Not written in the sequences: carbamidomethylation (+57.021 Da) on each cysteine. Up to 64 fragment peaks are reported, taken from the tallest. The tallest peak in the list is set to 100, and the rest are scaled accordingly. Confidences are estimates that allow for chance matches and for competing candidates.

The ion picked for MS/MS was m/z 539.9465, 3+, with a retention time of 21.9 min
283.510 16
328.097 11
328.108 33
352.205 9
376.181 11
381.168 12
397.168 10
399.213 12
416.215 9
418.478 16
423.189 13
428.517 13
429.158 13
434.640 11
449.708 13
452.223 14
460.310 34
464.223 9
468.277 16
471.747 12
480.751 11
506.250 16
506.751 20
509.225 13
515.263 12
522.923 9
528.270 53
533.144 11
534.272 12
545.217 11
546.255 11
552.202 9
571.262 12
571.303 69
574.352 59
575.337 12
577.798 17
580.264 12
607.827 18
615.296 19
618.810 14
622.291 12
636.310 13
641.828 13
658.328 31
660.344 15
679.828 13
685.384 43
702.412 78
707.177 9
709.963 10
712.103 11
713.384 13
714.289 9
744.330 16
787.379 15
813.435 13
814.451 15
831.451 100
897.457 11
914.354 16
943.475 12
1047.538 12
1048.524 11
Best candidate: AKEIESEEQNLVTK
ID confidence: 0.99
Close rivals: -
Modified residues: none
Calculated mass: 1616.8257 Da
Precursor error: -5.0 ppm
Intensity explained: 41%
Backbone bonds with an ion: 7 of 13
Source protein: Delta(14)-sterol reductase LBR (Lbr, Q3U9G9)
Position in protein: 187-200
Species: Mus musculus
Neutral mass: 1616.818 Da
Residues whose order the peaks leave open: A1-E5, V12-K14
Annotation: y7 831.451; y6 702.412; b5 571.303; y5 574.352; y6-NH3 685.384; y4 460.310; b7 787.379; b11(2+) 636.310; b8-H2O(2+) 449.708; y7-H2O 813.435; y8-H2O(2+) 471.747; y9-H2O(2+) 515.263; p-NH3(3+) 534.272; y8-NH3 943.475; y8(2+) 480.751

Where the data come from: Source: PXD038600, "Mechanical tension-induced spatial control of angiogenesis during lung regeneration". Organism of origin: Mus musculus. Sample conditions: strain: C57BL/6; material: lung; extract: extracellular matrix. Digestion was done with trypsin. The mass spectrometer used for acquisition was Q Exactive HF.